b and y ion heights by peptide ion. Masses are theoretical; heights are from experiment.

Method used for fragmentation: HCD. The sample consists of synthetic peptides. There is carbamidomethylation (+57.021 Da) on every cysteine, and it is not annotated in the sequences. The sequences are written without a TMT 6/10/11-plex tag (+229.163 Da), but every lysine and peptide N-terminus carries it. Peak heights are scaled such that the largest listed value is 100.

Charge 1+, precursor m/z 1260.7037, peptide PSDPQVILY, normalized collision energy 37
(414.255 8) b2
(529.282 100) b3
(626.335 3) b4
(754.393 33) b5
(853.462 17) b6
(966.546 6) b7
(1079.630 2) b8

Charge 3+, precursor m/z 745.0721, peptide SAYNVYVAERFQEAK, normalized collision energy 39
(317.202 54) b1
(376.276 76) y1
(388.239 62) b2
(447.313 75) y2
(504.295 54) y6²⁺
(551.303 37) b3
(568.817 4) y7²⁺
(576.355 42) y3
(604.335 14) y8²⁺
(653.869 5) y9²⁺
(665.346 100) b4
(691.867 17) b10²⁺
(704.414 28) y4
(735.401 22) y10²⁺
(764.414 88) b5
(784.935 11) y11²⁺
(841.957 17) y12²⁺
(851.482 36) y5
(893.952 14) b13²⁺
(923.488 16) y13²⁺
(927.477 45) b6
(929.470 9) b14²⁺
(959.007 17) y14²⁺
(1007.584 5) y6
(1026.546 20) b7
(1097.583 6) b8
(1207.663 5) y8
(1226.625 6) b9

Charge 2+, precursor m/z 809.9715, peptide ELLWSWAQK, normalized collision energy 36
(359.213 71) b1
(376.276 41) y1
(472.297 83) b2
(504.334 29) y2
(575.371 51) y3
(585.381 100) b3
(761.451 39) y4
(771.460 46) b4
(848.483 76) y5
(858.492 41) b5
(1034.562 56) y6
(1044.572 15) b6
(1115.609 20) b7
(1147.646 29) y7
(1243.667 12) b8
(1260.730 20) y8

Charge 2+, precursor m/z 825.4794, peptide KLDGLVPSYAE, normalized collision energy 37
(148.060 10) y1
(219.098 18) y2
(382.161 7) y3
(469.193 2) y4
(493.326 100) b5²⁺
(542.860 68) b6²⁺
(566.246 14) y5
(587.428 14) b1
(591.387 5) b7²⁺
(634.903 10) b8²⁺
(700.512 4) b2
(716.434 1) b9²⁺
(815.539 20) b3
(872.561 16) b4
(985.645 34) b5
(1084.713 18) b6
(1268.798 1) b8

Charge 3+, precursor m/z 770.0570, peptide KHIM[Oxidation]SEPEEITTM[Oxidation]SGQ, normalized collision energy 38
(147.076 40) y1
(204.098 20) y2
(291.130 14) y3
(294.218 2) b1²⁺
(362.747 10) b2²⁺
(419.289 14) b3²⁺
(438.165 7) y4
(492.807 10) b4²⁺
(536.323 5) b5²⁺
(539.213 3) y5
(587.428 9) b1
(600.844 60) b6²⁺
(640.261 1) y6
(649.371 6) b7²⁺
(713.892 37) b8²⁺
(724.487 5) b2
(778.413 100) b9²⁺
(834.955 20) b10²⁺
(837.571 6) b3
(885.479 4) b11²⁺
(1200.681 7) b6